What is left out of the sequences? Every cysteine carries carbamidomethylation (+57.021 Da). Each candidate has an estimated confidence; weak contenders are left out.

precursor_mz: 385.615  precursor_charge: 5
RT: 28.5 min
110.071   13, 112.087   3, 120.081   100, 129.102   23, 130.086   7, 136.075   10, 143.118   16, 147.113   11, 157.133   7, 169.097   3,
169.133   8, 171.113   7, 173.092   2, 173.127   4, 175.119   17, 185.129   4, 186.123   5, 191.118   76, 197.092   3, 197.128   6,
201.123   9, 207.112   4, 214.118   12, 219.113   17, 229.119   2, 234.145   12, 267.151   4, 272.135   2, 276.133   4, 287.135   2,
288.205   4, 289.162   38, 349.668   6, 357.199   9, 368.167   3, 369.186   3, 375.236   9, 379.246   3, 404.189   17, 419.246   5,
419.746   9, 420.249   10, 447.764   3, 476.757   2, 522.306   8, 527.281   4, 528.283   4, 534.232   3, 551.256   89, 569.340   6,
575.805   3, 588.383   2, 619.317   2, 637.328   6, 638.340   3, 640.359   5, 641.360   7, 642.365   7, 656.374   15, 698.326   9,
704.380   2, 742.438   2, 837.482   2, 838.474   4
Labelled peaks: 147.113 is y1+; 234.145 is y2+; 527.281 is y9++; 575.805 is y10++; 185.129 is b2+; 129.102 is y1-H2O+; 130.086 is y1-NH3+; 157.133 is a2+; 110.071 is immonium H; 120.081 is immonium F; 136.075 is immonium Y
Rank 1: LAVAYKQPIHHN[Deamidated]GFISK
Certainty: 35%
Measured neutral mass: 1923.039 Da

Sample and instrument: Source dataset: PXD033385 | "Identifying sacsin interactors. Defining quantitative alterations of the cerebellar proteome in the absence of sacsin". Species in the dataset: Homo sapiens and Mus musculus. Experimental condition: strain: C57BL/6; material: cerebellum; genotype: wild type; extract: whole tissue lysate (8 M urea); method: Orbitrap Exploris 480. Digestion enzyme: trypsin. Ions fragmented via HCD.